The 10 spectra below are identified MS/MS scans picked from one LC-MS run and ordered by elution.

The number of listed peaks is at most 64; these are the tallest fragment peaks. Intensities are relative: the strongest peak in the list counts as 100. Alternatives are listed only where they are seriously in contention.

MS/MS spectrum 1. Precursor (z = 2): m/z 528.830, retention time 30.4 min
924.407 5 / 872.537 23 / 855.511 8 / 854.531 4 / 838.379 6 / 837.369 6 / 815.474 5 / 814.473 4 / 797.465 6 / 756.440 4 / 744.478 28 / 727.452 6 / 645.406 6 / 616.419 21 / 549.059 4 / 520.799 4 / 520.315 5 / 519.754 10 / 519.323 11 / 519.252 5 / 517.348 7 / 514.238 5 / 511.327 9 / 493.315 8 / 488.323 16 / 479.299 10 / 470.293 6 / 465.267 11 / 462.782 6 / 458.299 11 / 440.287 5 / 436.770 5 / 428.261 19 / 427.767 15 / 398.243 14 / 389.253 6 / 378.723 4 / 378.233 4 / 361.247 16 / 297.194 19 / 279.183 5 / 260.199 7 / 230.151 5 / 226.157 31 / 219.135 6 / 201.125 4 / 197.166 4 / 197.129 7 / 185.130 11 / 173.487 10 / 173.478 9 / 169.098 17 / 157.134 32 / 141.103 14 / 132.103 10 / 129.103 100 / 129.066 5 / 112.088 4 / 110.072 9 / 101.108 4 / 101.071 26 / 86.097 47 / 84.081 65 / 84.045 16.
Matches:
1. ALQQKTLRV - very high
Assignments:
924.407 5 (n/a) / 872.537 23 (y7) / 855.511 8 (y7-17) / 854.531 4 (y7-18) / 838.379 6 (n/a) / 837.369 6 (n/a) / 815.474 5 (n/a) / 814.473 4 (n/a) / 797.465 6 (n/a) / 756.440 4 (n/a) / 744.478 28 (y6) / 727.452 6 (y6-17) / 645.406 6 (n/a) / 616.419 21 (y5) / 549.059 4 (n/a) / 520.799 4 (n/a) / 520.315 5 (prec-17^2) / 519.754 10 (n/a) / 519.323 11 (n/a) / 519.252 5 (n/a) / 517.348 7 (n/a) / 514.238 5 (n/a) / 511.327 9 (n/a) / 493.315 8 (y8^2) / 488.323 16 (y4) / 479.299 10 (n/a) / 470.293 6 (b8^2) / 465.267 11 (n/a) / 462.782 6 (n/a) / 458.299 11 (n/a) / 440.287 5 (n/a) / 436.770 5 (y7^2) / 428.261 19 (y7-17^2) / 427.767 15 (y7-18^2) / 398.243 14 (n/a) / 389.253 6 (n/a) / 378.723 4 (n/a) / 378.233 4 (n/a) / 361.247 16 (n/a) / 297.194 19 (n/a) / 279.183 5 (n/a) / 260.199 7 (n/a) / 230.151 5 (n/a) / 226.157 31 (n/a) / 219.135 6 (n/a) / 201.125 4 (n/a) / 197.166 4 (n/a) / 197.129 7 (n/a) / 185.130 11 (b2) / 173.487 10 (n/a) / 173.478 9 (n/a) / 169.098 17 (n/a) / 157.134 32 (a2) / 141.103 14 (n/a) / 132.103 10 (n/a) / 129.103 100 (n/a) / 129.066 5 (n/a) / 112.088 4 (imm. R-17) / 110.072 9 (n/a) / 101.108 4 (imm. K) / 101.071 26 (imm. Q) / 86.097 47 (imm. L/I) / 84.081 65 (imm. K-17) / 84.045 16 (imm. Q-17).

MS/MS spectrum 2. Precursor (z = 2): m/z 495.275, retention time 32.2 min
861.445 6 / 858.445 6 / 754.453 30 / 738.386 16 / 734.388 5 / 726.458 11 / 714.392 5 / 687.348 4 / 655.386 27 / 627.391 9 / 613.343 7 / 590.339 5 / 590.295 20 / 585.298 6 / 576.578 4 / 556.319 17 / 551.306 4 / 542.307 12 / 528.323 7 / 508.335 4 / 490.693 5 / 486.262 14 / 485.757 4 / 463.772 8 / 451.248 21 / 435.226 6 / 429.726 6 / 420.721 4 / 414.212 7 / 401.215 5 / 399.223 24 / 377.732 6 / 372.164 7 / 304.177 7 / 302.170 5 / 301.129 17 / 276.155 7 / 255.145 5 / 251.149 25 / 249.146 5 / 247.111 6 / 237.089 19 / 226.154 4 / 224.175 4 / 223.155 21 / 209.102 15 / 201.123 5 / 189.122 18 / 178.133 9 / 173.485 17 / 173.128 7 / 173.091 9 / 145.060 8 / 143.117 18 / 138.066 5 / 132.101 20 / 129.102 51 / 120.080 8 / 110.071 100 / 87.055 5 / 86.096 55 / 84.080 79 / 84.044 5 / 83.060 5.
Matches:
1. KLYHATSGL - very high
Assignments:
861.445 6 (y8) / 858.445 6 (b8) / 754.453 30 (n/a) / 738.386 16 (n/a) / 734.388 5 (n/a) / 726.458 11 (n/a) / 714.392 5 (b6) / 687.348 4 (n/a) / 655.386 27 (n/a) / 627.391 9 (n/a) / 613.343 7 (b5) / 590.339 5 (n/a) / 590.295 20 (n/a) / 585.298 6 (y6) / 576.578 4 (n/a) / 556.319 17 (n/a) / 551.306 4 (n/a) / 542.307 12 (b4) / 528.323 7 (n/a) / 508.335 4 (n/a) / 490.693 5 (n/a) / 486.262 14 (n/a) / 485.757 4 (n/a) / 463.772 8 (n/a) / 451.248 21 (n/a) / 435.226 6 (n/a) / 429.726 6 (b8^2) / 420.721 4 (b8-18^2) / 414.212 7 (internal LYH) / 401.215 5 (b7^2) / 399.223 24 (n/a) / 377.732 6 (n/a) / 372.164 7 (internal YHA) / 304.177 7 (n/a) / 302.170 5 (n/a) / 301.129 17 (n/a) / 276.155 7 (y3) / 255.145 5 (n/a) / 251.149 25 (n/a) / 249.146 5 (n/a) / 247.111 6 (n/a) / 237.089 19 (n/a) / 226.154 4 (n/a) / 224.175 4 (b2-18) / 223.155 21 (n/a) / 209.102 15 (n/a) / 201.123 5 (n/a) / 189.122 18 (y2) / 178.133 9 (n/a) / 173.485 17 (n/a) / 173.128 7 (n/a) / 173.091 9 (n/a) / 145.060 8 (n/a) / 143.117 18 (n/a) / 138.066 5 (n/a) / 132.101 20 (y1) / 129.102 51 (n/a) / 120.080 8 (n/a) / 110.071 100 (imm. H) / 87.055 5 (n/a) / 86.096 55 (imm. L/I) / 84.080 79 (imm. K-17) / 84.044 5 (n/a) / 83.060 5 (n/a).

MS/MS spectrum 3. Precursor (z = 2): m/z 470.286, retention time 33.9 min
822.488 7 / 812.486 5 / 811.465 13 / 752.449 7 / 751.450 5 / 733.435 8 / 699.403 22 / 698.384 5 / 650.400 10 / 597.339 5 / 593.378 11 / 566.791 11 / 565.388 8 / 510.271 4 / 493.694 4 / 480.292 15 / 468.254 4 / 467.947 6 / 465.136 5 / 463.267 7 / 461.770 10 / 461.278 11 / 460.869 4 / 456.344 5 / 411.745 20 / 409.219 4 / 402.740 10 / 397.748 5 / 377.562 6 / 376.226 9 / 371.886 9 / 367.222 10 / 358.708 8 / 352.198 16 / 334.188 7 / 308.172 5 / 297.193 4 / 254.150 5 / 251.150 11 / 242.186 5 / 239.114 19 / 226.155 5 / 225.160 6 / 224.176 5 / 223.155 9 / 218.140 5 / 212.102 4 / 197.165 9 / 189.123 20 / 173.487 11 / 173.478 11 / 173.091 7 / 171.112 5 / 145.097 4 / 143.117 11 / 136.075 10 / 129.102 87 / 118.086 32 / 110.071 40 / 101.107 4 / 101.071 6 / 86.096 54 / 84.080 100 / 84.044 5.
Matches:
1. KLTHLGTAV - very high
Assignments:
822.488 7 (b8) / 812.486 5 (n/a) / 811.465 13 (y8) / 752.449 7 (n/a) / 751.450 5 (b7) / 733.435 8 (b7-18) / 699.403 22 (n/a) / 698.384 5 (y7) / 650.400 10 (b6) / 597.339 5 (y6) / 593.378 11 (b5) / 566.791 11 (n/a) / 565.388 8 (n/a) / 510.271 4 (n/a) / 493.694 4 (n/a) / 480.292 15 (b4) / 468.254 4 (n/a) / 467.947 6 (n/a) / 465.136 5 (n/a) / 463.267 7 (b4-17) / 461.770 10 (prec-17^2) / 461.278 11 (prec-18^2) / 460.869 4 (n/a) / 456.344 5 (n/a) / 411.745 20 (b8^2) / 409.219 4 (internal THLG) / 402.740 10 (b8-18^2) / 397.748 5 (n/a) / 377.562 6 (n/a) / 376.226 9 (b7^2) / 371.886 9 (n/a) / 367.222 10 (b7-18^2) / 358.708 8 (n/a) / 352.198 16 (internal LTH) / 334.188 7 (internal LTH-18) / 308.172 5 (internal HLG) / 297.193 4 (b5^2) / 254.150 5 (n/a) / 251.150 11 (internal HL) / 242.186 5 (b2) / 239.114 19 (internal TH) / 226.155 5 (n/a) / 225.160 6 (b2-17) / 224.176 5 (b2-18) / 223.155 9 (internal HL-28) / 218.140 5 (n/a) / 212.102 4 (n/a) / 197.165 9 (n/a) / 189.123 20 (y2) / 173.487 11 (n/a) / 173.478 11 (n/a) / 173.091 7 (internal TA) / 171.112 5 (y2-18) / 145.097 4 (internal TA-28) / 143.117 11 (n/a) / 136.075 10 (n/a) / 129.102 87 (n/a) / 118.086 32 (y1) / 110.071 40 (imm. H) / 101.107 4 (a1) / 101.071 6 (n/a) / 86.096 54 (imm. L/I) / 84.080 100 (imm. K-17) / 84.044 5 (n/a).

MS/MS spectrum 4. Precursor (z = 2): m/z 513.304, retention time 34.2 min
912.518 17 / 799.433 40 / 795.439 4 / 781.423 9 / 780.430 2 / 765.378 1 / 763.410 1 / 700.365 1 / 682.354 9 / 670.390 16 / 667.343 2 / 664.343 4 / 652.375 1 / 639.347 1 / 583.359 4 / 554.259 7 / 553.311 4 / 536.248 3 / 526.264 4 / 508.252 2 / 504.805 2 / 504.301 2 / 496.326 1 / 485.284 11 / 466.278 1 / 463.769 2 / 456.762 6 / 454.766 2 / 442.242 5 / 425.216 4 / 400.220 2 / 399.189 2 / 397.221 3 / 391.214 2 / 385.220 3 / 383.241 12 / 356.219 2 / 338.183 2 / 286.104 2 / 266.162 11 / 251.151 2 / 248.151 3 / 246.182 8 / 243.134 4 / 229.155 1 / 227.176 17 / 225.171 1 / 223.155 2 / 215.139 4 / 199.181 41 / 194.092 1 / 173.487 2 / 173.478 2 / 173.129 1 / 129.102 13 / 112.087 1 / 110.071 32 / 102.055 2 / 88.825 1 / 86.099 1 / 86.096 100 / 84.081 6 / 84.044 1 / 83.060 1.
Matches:
1. ILESSLHKV - very high
Assignments:
912.518 17 (y8) / 799.433 40 (y7) / 795.439 4 (n/a) / 781.423 9 (y7-18) / 780.430 2 (b7) / 765.378 1 (n/a) / 763.410 1 (n/a) / 700.365 1 (n/a) / 682.354 9 (n/a) / 670.390 16 (y6) / 667.343 2 (n/a) / 664.343 4 (n/a) / 652.375 1 (y6-18) / 639.347 1 (n/a) / 583.359 4 (y5) / 554.259 7 (n/a) / 553.311 4 (n/a) / 536.248 3 (n/a) / 526.264 4 (n/a) / 508.252 2 (n/a) / 504.805 2 (n/a) / 504.301 2 (prec-18^2) / 496.326 1 (y4) / 485.284 11 (n/a) / 466.278 1 (internal SLHK) / 463.769 2 (n/a) / 456.762 6 (y8^2) / 454.766 2 (b8^2) / 442.242 5 (n/a) / 425.216 4 (internal SSLH) / 400.220 2 (y7^2) / 399.189 2 (n/a) / 397.221 3 (n/a) / 391.214 2 (y7-18^2) / 385.220 3 (n/a) / 383.241 12 (y3) / 356.219 2 (b3) / 338.183 2 (internal SLH) / 286.104 2 (n/a) / 266.162 11 (internal HK) / 251.151 2 (internal LH) / 248.151 3 (n/a) / 246.182 8 (y2) / 243.134 4 (internal LE) / 229.155 1 (y2-17) / 227.176 17 (b2) / 225.171 1 (n/a) / 223.155 2 (internal LH-28) / 215.139 4 (internal LE-28) / 199.181 41 (a2) / 194.092 1 (n/a) / 173.487 2 (n/a) / 173.478 2 (n/a) / 173.129 1 (n/a) / 129.102 13 (n/a) / 112.087 1 (n/a) / 110.071 32 (imm. H) / 102.055 2 (imm. E) / 88.825 1 (n/a) / 86.099 1 (n/a) / 86.096 100 (imm. L/I) / 84.081 6 (imm. K-17) / 84.044 1 (imm. E-18) / 83.060 1 (n/a).

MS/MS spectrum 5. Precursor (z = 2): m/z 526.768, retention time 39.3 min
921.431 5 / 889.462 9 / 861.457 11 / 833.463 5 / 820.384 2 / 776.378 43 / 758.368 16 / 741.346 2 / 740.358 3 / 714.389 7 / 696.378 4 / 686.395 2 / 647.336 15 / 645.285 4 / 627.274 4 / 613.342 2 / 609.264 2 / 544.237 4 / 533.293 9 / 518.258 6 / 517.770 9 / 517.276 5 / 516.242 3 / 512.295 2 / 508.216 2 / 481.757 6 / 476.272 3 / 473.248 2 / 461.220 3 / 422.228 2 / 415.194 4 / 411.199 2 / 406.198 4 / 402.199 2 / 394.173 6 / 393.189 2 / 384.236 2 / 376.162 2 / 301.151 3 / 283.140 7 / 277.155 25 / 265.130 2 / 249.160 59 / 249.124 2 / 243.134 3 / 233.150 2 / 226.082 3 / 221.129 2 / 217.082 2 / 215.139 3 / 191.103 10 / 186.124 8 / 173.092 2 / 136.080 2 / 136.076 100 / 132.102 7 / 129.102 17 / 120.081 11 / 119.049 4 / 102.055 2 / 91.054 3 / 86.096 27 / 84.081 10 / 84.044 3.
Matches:
1. YLENVSSQL - very high
Assignments:
921.431 5 (b8) / 889.462 9 (y8) / 861.457 11 (n/a) / 833.463 5 (n/a) / 820.384 2 (n/a) / 776.378 43 (y7) / 758.368 16 (y7-18) / 741.346 2 (n/a) / 740.358 3 (n/a) / 714.389 7 (n/a) / 696.378 4 (n/a) / 686.395 2 (n/a) / 647.336 15 (y6) / 645.285 4 (n/a) / 627.274 4 (n/a) / 613.342 2 (n/a) / 609.264 2 (n/a) / 544.237 4 (n/a) / 533.293 9 (y5) / 518.258 6 (prec-17^2) / 517.770 9 (n/a) / 517.276 5 (n/a) / 516.242 3 (n/a) / 512.295 2 (n/a) / 508.216 2 (n/a) / 481.757 6 (n/a) / 476.272 3 (n/a) / 473.248 2 (n/a) / 461.220 3 (n/a) / 422.228 2 (n/a) / 415.194 4 (n/a) / 411.199 2 (n/a) / 406.198 4 (b3) / 402.199 2 (internal VSSQ) / 394.173 6 (n/a) / 393.189 2 (n/a) / 384.236 2 (n/a) / 376.162 2 (n/a) / 301.151 3 (internal NVS) / 283.140 7 (internal NVS-18) / 277.155 25 (b2) / 265.130 2 (n/a) / 249.160 59 (a2) / 249.124 2 (n/a) / 243.134 3 (y2-17) / 233.150 2 (n/a) / 226.082 3 (n/a) / 221.129 2 (n/a) / 217.082 2 (n/a) / 215.139 3 (n/a) / 191.103 10 (n/a) / 186.124 8 (n/a) / 173.092 2 (n/a) / 136.080 2 (n/a) / 136.076 100 (imm. Y) / 132.102 7 (y1) / 129.102 17 (n/a) / 120.081 11 (n/a) / 119.049 4 (n/a) / 102.055 2 (imm. E) / 91.054 3 (n/a) / 86.096 27 (imm. L/I) / 84.081 10 (n/a) / 84.044 3 (imm. E-18).
Likely co-fragmented peptide: RLNQTTFTA, charge 2, m/z 526.28; its peaks: 191.103 [y2], 384.236 [b3], 512.295 [b4], 613.342 [b5], 714.389 [b6], 861.457 [b7]

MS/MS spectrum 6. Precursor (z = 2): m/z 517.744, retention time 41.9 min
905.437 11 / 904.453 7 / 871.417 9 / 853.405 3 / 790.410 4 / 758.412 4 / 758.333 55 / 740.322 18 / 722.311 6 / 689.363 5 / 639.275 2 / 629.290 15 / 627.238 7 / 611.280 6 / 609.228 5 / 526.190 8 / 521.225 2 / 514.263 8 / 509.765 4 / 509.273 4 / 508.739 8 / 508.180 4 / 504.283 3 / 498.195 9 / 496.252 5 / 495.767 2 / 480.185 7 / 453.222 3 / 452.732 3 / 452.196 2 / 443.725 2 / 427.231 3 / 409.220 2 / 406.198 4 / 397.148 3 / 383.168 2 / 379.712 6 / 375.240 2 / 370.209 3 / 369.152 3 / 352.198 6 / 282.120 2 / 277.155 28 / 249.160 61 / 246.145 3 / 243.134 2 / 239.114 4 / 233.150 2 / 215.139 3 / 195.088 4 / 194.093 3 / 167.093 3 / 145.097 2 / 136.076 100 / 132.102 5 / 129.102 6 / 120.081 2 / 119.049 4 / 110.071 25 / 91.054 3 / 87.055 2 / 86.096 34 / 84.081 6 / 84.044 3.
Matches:
1. YLEDSGHTL - very high
Assignments:
905.437 11 (n/a) / 904.453 7 (n/a) / 871.417 9 (y8) / 853.405 3 (y8-18) / 790.410 4 (n/a) / 758.412 4 (n/a) / 758.333 55 (y7) / 740.322 18 (y7-18) / 722.311 6 (n/a) / 689.363 5 (n/a) / 639.275 2 (n/a) / 629.290 15 (y6) / 627.238 7 (n/a) / 611.280 6 (y6-18) / 609.228 5 (n/a) / 526.190 8 (n/a) / 521.225 2 (b4) / 514.263 8 (y5) / 509.765 4 (n/a) / 509.273 4 (n/a) / 508.739 8 (prec-18^2) / 508.180 4 (n/a) / 504.283 3 (n/a) / 498.195 9 (n/a) / 496.252 5 (y5-18) / 495.767 2 (n/a) / 480.185 7 (n/a) / 453.222 3 (n/a) / 452.732 3 (n/a) / 452.196 2 (b8^2) / 443.725 2 (n/a) / 427.231 3 (y4) / 409.220 2 (y4-18) / 406.198 4 (b3) / 397.148 3 (internal DSGH) / 383.168 2 (internal SGHT) / 379.712 6 (n/a) / 375.240 2 (n/a) / 370.209 3 (y3) / 369.152 3 (n/a) / 352.198 6 (y3-18) / 282.120 2 (internal SGH) / 277.155 28 (b2) / 249.160 61 (a2) / 246.145 3 (n/a) / 243.134 2 (internal LE) / 239.114 4 (internal HT) / 233.150 2 (y2) / 215.139 3 (y2-18) / 195.088 4 (internal GH) / 194.093 3 (n/a) / 167.093 3 (internal GH-28) / 145.097 2 (n/a) / 136.076 100 (imm. Y) / 132.102 5 (y1) / 129.102 6 (n/a) / 120.081 2 (n/a) / 119.049 4 (n/a) / 110.071 25 (imm. H) / 91.054 3 (n/a) / 87.055 2 (n/a) / 86.096 34 (imm. L/I) / 84.081 6 (n/a) / 84.044 3 (imm. E-18).
Likely co-fragmented peptide: KVFEGQTNI, charge 2, m/z 518.28; its peaks: 246.145 [y2], 375.240 [b3], 504.283 [b4], 689.363 [b6], 790.410 [b7], 904.453 [b8]

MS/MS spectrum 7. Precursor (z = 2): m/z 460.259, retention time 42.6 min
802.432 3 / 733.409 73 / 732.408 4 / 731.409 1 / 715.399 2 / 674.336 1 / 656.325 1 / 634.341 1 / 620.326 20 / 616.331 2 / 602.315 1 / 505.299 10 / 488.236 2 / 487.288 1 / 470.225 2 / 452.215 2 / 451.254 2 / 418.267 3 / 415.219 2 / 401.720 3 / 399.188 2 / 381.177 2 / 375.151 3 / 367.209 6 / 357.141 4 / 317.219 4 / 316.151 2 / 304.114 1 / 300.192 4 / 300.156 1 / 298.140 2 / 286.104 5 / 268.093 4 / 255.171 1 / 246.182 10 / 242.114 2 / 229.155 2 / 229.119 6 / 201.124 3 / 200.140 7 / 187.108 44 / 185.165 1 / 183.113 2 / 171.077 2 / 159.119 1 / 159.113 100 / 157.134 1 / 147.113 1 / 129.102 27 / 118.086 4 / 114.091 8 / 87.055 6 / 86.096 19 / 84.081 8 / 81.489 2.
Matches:
1. SVLDSTAKV - very high
Assignments:
802.432 3 (b8) / 733.409 73 (y7) / 732.408 4 (n/a) / 731.409 1 (n/a) / 715.399 2 (y7-18) / 674.336 1 (b7) / 656.325 1 (b7-18) / 634.341 1 (n/a) / 620.326 20 (y6) / 616.331 2 (n/a) / 602.315 1 (y6-18) / 505.299 10 (y5) / 488.236 2 (n/a) / 487.288 1 (y5-18) / 470.225 2 (n/a) / 452.215 2 (n/a) / 451.254 2 (prec-18^2) / 418.267 3 (y4) / 415.219 2 (b4) / 401.720 3 (b8^2) / 399.188 2 (n/a) / 381.177 2 (n/a) / 375.151 3 (internal DSTA) / 367.209 6 (y7^2) / 357.141 4 (n/a) / 317.219 4 (y3) / 316.151 2 (internal LDS) / 304.114 1 (internal DST) / 300.192 4 (b3) / 300.156 1 (n/a) / 298.140 2 (internal LDS-18) / 286.104 5 (internal DST-18) / 268.093 4 (n/a) / 255.171 1 (n/a) / 246.182 10 (y2) / 242.114 2 (n/a) / 229.155 2 (y2-17) / 229.119 6 (internal LD) / 201.124 3 (y4-17^2) / 200.140 7 (internal AK) / 187.108 44 (b2) / 185.165 1 (n/a) / 183.113 2 (n/a) / 171.077 2 (n/a) / 159.119 1 (n/a) / 159.113 100 (a2) / 157.134 1 (n/a) / 147.113 1 (n/a) / 129.102 27 (n/a) / 118.086 4 (y1) / 114.091 8 (n/a) / 87.055 6 (n/a) / 86.096 19 (imm. L/I) / 84.081 8 (imm. K-17) / 81.489 2 (n/a).

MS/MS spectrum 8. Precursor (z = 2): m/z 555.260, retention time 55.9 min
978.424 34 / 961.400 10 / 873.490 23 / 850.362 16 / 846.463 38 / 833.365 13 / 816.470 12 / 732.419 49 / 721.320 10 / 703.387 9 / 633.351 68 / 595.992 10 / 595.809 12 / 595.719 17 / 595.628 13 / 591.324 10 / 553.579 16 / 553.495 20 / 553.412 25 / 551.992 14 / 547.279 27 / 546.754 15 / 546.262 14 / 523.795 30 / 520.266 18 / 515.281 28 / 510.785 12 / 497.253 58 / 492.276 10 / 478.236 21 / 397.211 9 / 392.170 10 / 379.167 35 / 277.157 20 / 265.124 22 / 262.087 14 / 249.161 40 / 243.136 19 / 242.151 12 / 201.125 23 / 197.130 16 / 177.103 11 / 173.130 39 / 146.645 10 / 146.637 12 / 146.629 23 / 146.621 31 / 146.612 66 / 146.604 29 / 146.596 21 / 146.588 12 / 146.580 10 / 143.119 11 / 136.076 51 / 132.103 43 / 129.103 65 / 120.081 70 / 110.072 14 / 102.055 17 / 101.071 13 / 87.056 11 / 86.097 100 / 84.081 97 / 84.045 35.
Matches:
1. YLTDGGNEQI - high
Assignments:
978.424 34 (b9) / 961.400 10 (b9-17) / 873.490 23 (n/a) / 850.362 16 (b8) / 846.463 38 (n/a) / 833.365 13 (y8) / 816.470 12 (n/a) / 732.419 49 (n/a) / 721.320 10 (b7) / 703.387 9 (n/a) / 633.351 68 (n/a) / 595.992 10 (n/a) / 595.809 12 (n/a) / 595.719 17 (n/a) / 595.628 13 (n/a) / 591.324 10 (n/a) / 553.579 16 (n/a) / 553.495 20 (n/a) / 553.412 25 (n/a) / 551.992 14 (n/a) / 547.279 27 (n/a) / 546.754 15 (prec-17^2) / 546.262 14 (prec-18^2) / 523.795 30 (n/a) / 520.266 18 (n/a) / 515.281 28 (n/a) / 510.785 12 (n/a) / 497.253 58 (n/a) / 492.276 10 (n/a) / 478.236 21 (n/a) / 397.211 9 (n/a) / 392.170 10 (n/a) / 379.167 35 (n/a) / 277.157 20 (b2) / 265.124 22 (n/a) / 262.087 14 (n/a) / 249.161 40 (a2) / 243.136 19 (y2-17) / 242.151 12 (y2-18) / 201.125 23 (n/a) / 197.130 16 (n/a) / 177.103 11 (n/a) / 173.130 39 (n/a) / 146.645 10 (n/a) / 146.637 12 (n/a) / 146.629 23 (n/a) / 146.621 31 (n/a) / 146.612 66 (n/a) / 146.604 29 (n/a) / 146.596 21 (n/a) / 146.588 12 (n/a) / 146.580 10 (n/a) / 143.119 11 (n/a) / 136.076 51 (imm. Y) / 132.103 43 (y1) / 129.103 65 (n/a) / 120.081 70 (n/a) / 110.072 14 (n/a) / 102.055 17 (imm. E) / 101.071 13 (imm. Q) / 87.056 11 (imm. N) / 86.097 100 (imm. L/I) / 84.081 97 (n/a) / 84.045 35 (imm. E-18).

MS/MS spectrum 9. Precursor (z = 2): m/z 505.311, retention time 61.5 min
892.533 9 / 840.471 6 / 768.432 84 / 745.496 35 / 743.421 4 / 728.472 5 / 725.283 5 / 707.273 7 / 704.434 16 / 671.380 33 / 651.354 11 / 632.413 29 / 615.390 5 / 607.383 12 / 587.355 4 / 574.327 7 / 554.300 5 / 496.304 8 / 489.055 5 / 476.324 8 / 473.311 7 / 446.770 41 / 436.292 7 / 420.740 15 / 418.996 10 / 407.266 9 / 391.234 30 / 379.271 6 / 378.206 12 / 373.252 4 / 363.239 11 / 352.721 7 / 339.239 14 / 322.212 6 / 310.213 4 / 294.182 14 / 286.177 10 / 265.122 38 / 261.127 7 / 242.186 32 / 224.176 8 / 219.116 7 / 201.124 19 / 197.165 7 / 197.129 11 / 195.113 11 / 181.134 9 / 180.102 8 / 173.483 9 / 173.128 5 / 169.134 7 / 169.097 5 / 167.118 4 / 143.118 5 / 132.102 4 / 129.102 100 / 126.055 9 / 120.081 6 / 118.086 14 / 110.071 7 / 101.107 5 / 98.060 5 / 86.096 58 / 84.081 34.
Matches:
1. KIPPPVIM[+15.9949]V - very high
Assignments:
892.533 9 (b8) / 840.471 6 (n/a) / 768.432 84 (y7) / 745.496 35 (b7) / 743.421 4 (n/a) / 728.472 5 (b7-17) / 725.283 5 (n/a) / 707.273 7 (n/a) / 704.434 16 (y7-64) / 671.380 33 (y6) / 651.354 11 (internal PPPVIM[+15.9949]) / 632.413 29 (b6) / 615.390 5 (b6-17) / 607.383 12 (y6-64) / 587.355 4 (n/a) / 574.327 7 (y5) / 554.300 5 (internal PPVIM[+15.9949]) / 496.304 8 (prec-18^2) / 489.055 5 (n/a) / 476.324 8 (n/a) / 473.311 7 (prec-64^2) / 446.770 41 (b8^2) / 436.292 7 (b4) / 420.740 15 (n/a) / 418.996 10 (n/a) / 407.266 9 (internal PPVI) / 391.234 30 (internal PPPV) / 379.271 6 (n/a) / 378.206 12 (y3) / 373.252 4 (b7^2) / 363.239 11 (n/a) / 352.721 7 (n/a) / 339.239 14 (b3) / 322.212 6 (b3-17) / 310.213 4 (internal PVI) / 294.182 14 (internal PPV) / 286.177 10 (n/a) / 265.122 38 (y2) / 261.127 7 (internal IM[+15.9949]) / 242.186 32 (b2) / 224.176 8 (b2-18) / 219.116 7 (n/a) / 201.124 19 (y2-64) / 197.165 7 (n/a) / 197.129 11 (internal PV) / 195.113 11 (internal PP) / 181.134 9 (n/a) / 180.102 8 (n/a) / 173.483 9 (n/a) / 173.128 5 (n/a) / 169.134 7 (internal PV-28) / 169.097 5 (n/a) / 167.118 4 (internal PP-28) / 143.118 5 (n/a) / 132.102 4 (n/a) / 129.102 100 (n/a) / 126.055 9 (n/a) / 120.081 6 (n/a) / 118.086 14 (y1) / 110.071 7 (n/a) / 101.107 5 (a1) / 98.060 5 (n/a) / 86.096 58 (imm. L/I) / 84.081 34 (imm. K-17).

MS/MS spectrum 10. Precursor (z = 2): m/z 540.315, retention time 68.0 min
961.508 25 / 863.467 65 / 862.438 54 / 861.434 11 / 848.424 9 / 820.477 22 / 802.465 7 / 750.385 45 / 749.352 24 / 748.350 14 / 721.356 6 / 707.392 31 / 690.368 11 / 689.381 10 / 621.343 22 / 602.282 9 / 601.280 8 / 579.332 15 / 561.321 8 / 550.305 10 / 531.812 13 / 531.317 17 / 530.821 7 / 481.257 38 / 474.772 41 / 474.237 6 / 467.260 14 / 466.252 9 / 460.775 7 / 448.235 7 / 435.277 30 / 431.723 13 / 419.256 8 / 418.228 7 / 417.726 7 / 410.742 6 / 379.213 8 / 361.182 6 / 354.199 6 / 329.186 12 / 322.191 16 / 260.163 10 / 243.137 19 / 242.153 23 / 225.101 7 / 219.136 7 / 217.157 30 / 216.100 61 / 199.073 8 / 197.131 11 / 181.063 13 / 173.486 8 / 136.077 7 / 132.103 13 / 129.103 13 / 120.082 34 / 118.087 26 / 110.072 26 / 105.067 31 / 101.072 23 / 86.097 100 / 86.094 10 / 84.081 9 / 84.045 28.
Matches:
1. QLHSIQLQL - high
2. VAGHTLQIQL - very low
Another sequence also explains some of the peaks.
Assignments, assuming the first:
961.508 25 (n/a) / 863.467 65 (n/a) / 862.438 54 (n/a) / 861.434 11 (n/a) / 848.424 9 (n/a) / 820.477 22 (b7) / 802.465 7 (b7-18) / 750.385 45 (n/a) / 749.352 24 (n/a) / 748.350 14 (n/a) / 721.356 6 (n/a) / 707.392 31 (b6) / 690.368 11 (b6-17) / 689.381 10 (b6-18) / 621.343 22 (n/a) / 602.282 9 (n/a) / 601.280 8 (n/a) / 579.332 15 (b5) / 561.321 8 (b5-18) / 550.305 10 (n/a) / 531.812 13 (prec-17^2) / 531.317 17 (prec-18^2) / 530.821 7 (n/a) / 481.257 38 (n/a) / 474.772 41 (b8^2) / 474.237 6 (n/a) / 467.260 14 (n/a) / 466.252 9 (n/a) / 460.775 7 (n/a) / 448.235 7 (b4-18) / 435.277 30 (n/a) / 431.723 13 (n/a) / 419.256 8 (n/a) / 418.228 7 (n/a) / 417.726 7 (n/a) / 410.742 6 (b7^2) / 379.213 8 (b3) / 361.182 6 (n/a) / 354.199 6 (b6^2) / 329.186 12 (n/a) / 322.191 16 (n/a) / 260.163 10 (y2) / 243.137 19 (y2-17) / 242.153 23 (b2) / 225.101 7 (n/a) / 219.136 7 (n/a) / 217.157 30 (n/a) / 216.100 61 (n/a) / 199.073 8 (n/a) / 197.131 11 (n/a) / 181.063 13 (n/a) / 173.486 8 (n/a) / 136.077 7 (n/a) / 132.103 13 (y1) / 129.103 13 (n/a) / 120.082 34 (n/a) / 118.087 26 (n/a) / 110.072 26 (imm. H) / 105.067 31 (n/a) / 101.072 23 (a1) / 86.097 100 (imm. L/I) / 86.094 10 (n/a) / 84.081 9 (n/a) / 84.045 28 (imm. Q-17).
Likely co-fragmented peptide: SQIEADFRL, charge 2, m/z 539.78; its peaks: 216.100 [b2], 329.186 [b3], 435.277 [y3], 550.305 [y4], 621.343 [y5], 750.385 [y6], 863.467 [y7]

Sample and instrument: The sample was sourced from Homo sapiens. Recorded for this sample: run type: fraction series; strain: SK-N-MC expressing HLA-A*02:01; material: cells; health: Ewing sarcoma; treatment: interferon gamma; dose: 100 IU/mL; time: 24 h; extract: HLA class I peptides (bb7.2 immunoprecipitation); fraction: 4. Peptides analyzed as is, no protease digest. The instrument in this experiment was Orbitrap Fusion; ions were fragmented by HCD.